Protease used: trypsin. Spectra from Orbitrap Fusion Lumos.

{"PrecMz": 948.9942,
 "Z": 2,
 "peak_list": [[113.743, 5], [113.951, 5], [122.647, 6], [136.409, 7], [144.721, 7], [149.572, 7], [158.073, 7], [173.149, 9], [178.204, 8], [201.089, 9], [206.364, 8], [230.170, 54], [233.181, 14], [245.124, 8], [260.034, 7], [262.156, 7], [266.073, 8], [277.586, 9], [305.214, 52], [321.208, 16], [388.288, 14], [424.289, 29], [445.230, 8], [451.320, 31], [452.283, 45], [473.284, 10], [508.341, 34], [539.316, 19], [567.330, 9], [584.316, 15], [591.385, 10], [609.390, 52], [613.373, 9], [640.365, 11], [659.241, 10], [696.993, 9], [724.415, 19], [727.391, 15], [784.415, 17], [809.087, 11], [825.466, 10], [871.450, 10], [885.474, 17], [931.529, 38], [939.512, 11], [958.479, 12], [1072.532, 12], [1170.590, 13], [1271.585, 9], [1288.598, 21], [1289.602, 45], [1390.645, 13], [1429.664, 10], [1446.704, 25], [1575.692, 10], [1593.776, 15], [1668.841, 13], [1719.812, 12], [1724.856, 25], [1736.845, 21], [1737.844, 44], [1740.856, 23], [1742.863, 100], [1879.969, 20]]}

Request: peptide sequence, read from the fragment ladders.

At charge 2+, a precursor m/z of 948.9942 gives a neutral mass of 1895.974 Da.

Beginning at water plus a proton (19.018), read the y ions from the C-terminus:
y1 451.320: +432.302 = K(+304.21)
y2 508.341: +57.021 = G
y3 609.390: +101.049 = T
y4 724.415: +115.025 = D
y5 825.466: +101.051 = T
y6 939.512: +114.046 = N
y? 1170.590: +231.078 = a gap (could be C + Q, in either order)
MH+ - last y ion: 726.39 = a stretch of undetermined residues

Reading from the N-terminal end, the b series starts at a proton (1.007):
b1 452.283: +451.276 = F with the terminal +304.21
b2 539.316: +87.033 = S
b3 640.365: +101.049 = T
b4 727.391: +87.026 = S
b5 784.415: +57.024 = G
b6 871.450: +87.035 = S
b7 958.479: +87.029 = S
b8 1072.532: +114.053 = N
b10 1288.598: +216.066 = a gap (could be D + T, or E + S, in either order)
Gap between the last b ion and the whole peptide (MH+, less water): 590.37 = a stretch of undetermined residues

The peptide in the match is (+304.21)-FSTSGSSNTDTGK(+304.21), at 1895.972 Da by calculation.

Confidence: near certain, 99%
Labelled peaks:
  305.214 intact tag
  424.289 a1+
  451.320 y1+
  452.283 b1+
  508.341 y2+
  539.316 b2+
  591.385 y3-H2O+
  609.390 y3+
  640.365 b3+
  724.415 y4+
  727.391 b4+
  784.415 b5+
  825.466 y5+
  871.450 b6+
  939.512 y6+
  958.479 b7+
  1072.532 b8+
  1170.590 y9+
  1271.585 b10-NH3+
  1288.598 b10+